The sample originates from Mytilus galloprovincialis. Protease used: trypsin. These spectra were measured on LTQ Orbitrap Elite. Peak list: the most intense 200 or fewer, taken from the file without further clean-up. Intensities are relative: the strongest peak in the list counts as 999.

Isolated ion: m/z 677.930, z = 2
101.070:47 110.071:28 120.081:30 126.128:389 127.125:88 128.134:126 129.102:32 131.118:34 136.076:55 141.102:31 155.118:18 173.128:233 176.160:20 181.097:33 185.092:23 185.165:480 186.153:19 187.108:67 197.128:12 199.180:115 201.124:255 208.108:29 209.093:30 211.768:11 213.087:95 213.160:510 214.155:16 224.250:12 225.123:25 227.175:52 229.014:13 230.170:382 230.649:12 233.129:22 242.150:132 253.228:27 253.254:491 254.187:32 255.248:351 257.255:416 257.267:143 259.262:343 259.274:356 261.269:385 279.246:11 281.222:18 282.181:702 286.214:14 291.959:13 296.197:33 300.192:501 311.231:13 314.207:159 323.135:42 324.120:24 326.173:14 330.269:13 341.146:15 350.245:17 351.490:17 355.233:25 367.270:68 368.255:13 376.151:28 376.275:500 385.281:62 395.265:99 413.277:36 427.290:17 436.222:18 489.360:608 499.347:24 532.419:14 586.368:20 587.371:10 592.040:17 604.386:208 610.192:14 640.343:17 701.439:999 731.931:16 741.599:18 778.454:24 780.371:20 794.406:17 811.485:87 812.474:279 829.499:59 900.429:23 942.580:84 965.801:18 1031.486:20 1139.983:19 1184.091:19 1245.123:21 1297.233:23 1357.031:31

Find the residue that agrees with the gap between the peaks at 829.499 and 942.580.
For a gap of 113.081, the match is leucine or isoleucine (L/I), with residue mass 113.084.

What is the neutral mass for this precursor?
Taking the proton mass 1.00728 off the m/z and then multiplying by 2 gives 1353.845 Da.

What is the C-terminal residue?
Lysine, K.

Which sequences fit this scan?
LVSLIQPDIK(tmt)
Confidence in the match: very high

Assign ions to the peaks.
- immonium Q, 101.070
- reporter, 126.128
- reporter, 127.125
- reporter, 128.134
- SL-CO internal, 173.128
- PD-CO internal, 185.092
- a_2, 185.165
- VS internal, 187.108
- LI-CO internal, 199.180
- SL internal, 201.124
- PD internal, 213.087
- b_2, 213.160
- IQ-CO internal, 214.155
- LI internal, 227.175
- intact tag, 230.170
- IQ internal, 242.150
- b_3-H2O, 282.181
- SLI-H2O internal, 296.197
- b_3, 300.192
- SLI internal, 314.207
- PDI internal, 326.173
- QPD internal, 341.146
- LIQ internal, 355.233
- y_1, 376.275
- a_4, 385.281
- b_4-H2O, 395.265
- b_4, 413.277
- y_2, 489.360
- y_3, 604.386
- y_4, 701.439
- y_5-H2O, 811.485
- y_5-NH3, 812.474
- y_5, 829.499
- y_6, 942.580

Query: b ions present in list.
b2, b3 and b4.

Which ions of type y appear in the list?
y1, y2, y3, y4, y5 and y6.